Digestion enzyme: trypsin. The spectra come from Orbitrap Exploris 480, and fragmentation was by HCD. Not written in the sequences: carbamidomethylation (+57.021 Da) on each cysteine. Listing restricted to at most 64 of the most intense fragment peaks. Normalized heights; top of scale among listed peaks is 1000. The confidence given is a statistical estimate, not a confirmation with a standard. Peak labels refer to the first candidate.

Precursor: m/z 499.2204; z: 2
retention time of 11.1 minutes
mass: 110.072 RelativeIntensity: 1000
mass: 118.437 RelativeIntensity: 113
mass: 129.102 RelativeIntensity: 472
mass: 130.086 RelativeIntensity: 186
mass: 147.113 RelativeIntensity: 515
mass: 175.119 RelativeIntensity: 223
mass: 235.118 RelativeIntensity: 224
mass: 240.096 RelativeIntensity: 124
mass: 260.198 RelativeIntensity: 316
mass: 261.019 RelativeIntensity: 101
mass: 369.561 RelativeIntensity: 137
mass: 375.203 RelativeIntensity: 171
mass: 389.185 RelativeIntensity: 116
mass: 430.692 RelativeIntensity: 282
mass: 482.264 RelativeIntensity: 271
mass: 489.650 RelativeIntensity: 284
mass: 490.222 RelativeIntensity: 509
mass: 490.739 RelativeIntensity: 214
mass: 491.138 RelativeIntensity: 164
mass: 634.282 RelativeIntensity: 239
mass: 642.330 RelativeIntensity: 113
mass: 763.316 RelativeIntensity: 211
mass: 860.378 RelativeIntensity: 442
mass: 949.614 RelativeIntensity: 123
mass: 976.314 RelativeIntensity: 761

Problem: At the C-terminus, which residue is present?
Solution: Arginine, symbol R.

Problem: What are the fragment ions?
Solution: 110.07 [imm. H], 490.22 [y4], 860.38 [y8], 430.69 [y8^2], 634.28 [y6], 235.12 [b2], 175.12 [y1], 763.32 [y7], 375.20 [y3]

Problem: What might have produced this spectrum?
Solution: HPEGSDAER (0.99)

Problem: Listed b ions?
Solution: b2.

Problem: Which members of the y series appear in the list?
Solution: y1, y3, y4, y6, y7 and y8.